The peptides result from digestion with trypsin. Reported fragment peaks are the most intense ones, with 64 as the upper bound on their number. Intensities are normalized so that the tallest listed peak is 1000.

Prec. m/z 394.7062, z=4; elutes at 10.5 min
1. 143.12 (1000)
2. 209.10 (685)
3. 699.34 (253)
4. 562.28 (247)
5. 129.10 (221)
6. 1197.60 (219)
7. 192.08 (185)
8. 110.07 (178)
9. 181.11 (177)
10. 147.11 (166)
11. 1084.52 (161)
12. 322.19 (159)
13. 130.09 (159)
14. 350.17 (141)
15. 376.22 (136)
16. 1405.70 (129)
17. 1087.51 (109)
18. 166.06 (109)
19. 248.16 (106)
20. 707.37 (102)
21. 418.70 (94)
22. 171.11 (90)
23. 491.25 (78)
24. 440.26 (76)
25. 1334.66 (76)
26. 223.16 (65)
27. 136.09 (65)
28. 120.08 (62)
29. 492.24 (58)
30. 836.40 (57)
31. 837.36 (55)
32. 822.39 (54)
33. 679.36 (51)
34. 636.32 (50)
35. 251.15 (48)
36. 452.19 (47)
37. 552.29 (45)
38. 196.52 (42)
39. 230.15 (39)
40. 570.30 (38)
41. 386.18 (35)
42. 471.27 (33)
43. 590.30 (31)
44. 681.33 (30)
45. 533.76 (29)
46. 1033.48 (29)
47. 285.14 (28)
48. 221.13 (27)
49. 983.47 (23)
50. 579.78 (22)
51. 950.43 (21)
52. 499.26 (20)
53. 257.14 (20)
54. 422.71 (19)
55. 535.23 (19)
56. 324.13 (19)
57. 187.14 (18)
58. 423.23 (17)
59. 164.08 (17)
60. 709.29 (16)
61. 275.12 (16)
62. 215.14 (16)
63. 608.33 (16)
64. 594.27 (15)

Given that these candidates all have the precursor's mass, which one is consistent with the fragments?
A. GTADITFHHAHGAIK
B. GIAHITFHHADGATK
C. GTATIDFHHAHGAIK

The answer is GIAHITFHHADGATK, option B.

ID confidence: 99%
Fragment ions: 143.12 -> a2; 209.10 -> internal AH; 699.34 -> y7; 562.28 -> y6; 129.10 -> y1-H2O; 1197.60 -> y11; 181.11 -> internal AH-CO; 147.11 -> y1; 1084.52 -> y10; 322.19 -> internal IAH; 130.09 -> y1-NH3; 350.17 -> y7++; 376.22 -> y4; 1405.70 -> y13; 248.16 -> y2; 418.70 -> y8++; 171.11 -> b2; 491.25 -> y5; 1334.66 -> y12; 223.16 -> internal HI-CO; 120.08 -> F immonium; 492.24 -> y9++; 836.40 -> y8; 251.15 -> internal HI; 230.15 -> y2-H2O; 386.18 -> internal TFH; 590.30 -> y11-H2O++; 681.33 -> y7-H2O; 533.76 -> y10-H2O++; 285.14 -> internal FH; 983.47 -> y9; 499.26 -> internal HITF; 257.14 -> internal FH-CO; 324.13 -> internal HAD; 187.14 -> internal IT-CO; 423.23 -> internal AHIT; 275.12 -> internal HH; 215.14 -> internal IT